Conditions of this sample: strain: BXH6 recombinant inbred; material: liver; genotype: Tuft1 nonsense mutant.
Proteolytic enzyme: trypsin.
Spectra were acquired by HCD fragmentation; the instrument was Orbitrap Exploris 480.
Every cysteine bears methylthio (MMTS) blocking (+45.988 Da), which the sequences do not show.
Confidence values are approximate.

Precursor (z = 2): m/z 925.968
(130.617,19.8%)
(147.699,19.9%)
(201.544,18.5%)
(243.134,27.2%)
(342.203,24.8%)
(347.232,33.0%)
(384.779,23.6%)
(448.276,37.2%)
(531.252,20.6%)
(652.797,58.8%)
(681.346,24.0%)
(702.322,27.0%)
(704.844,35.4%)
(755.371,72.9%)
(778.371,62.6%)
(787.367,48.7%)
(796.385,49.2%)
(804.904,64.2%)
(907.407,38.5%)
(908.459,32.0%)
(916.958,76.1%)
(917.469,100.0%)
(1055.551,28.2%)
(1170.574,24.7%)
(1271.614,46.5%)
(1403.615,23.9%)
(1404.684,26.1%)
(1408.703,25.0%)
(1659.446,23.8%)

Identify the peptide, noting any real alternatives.
LEVTHTDHQNEVTSLK
P(correct): 99%

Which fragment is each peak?
- 243.134: b2
- 342.203: b3
- 347.232: y3
- 448.276: y4
- 531.252: b9++
- 652.797: b11++
- 681.346: b6
- 702.322: b12++
- 704.844: y12++
- 755.371: y13++
- 778.371: b7-H2O
- 787.367: b14-H2O++
- 796.385: b7
- 804.904: y14++
- 916.958: parent-H2O++
- 1055.551: y9
- 1170.574: y10
- 1271.614: y11
- 1408.703: y12

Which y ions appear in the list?
y3, y4, y9, y10, y11, y12, y13 and y14.

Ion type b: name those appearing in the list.
b2, b3, b6, b7, b9, b11 and b12.

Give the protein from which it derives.
CAP-Gly domain-containing linker protein 1 (Clip1, Q9JK25), residues 547 to 562 (not unique: other genes encoding it, 1).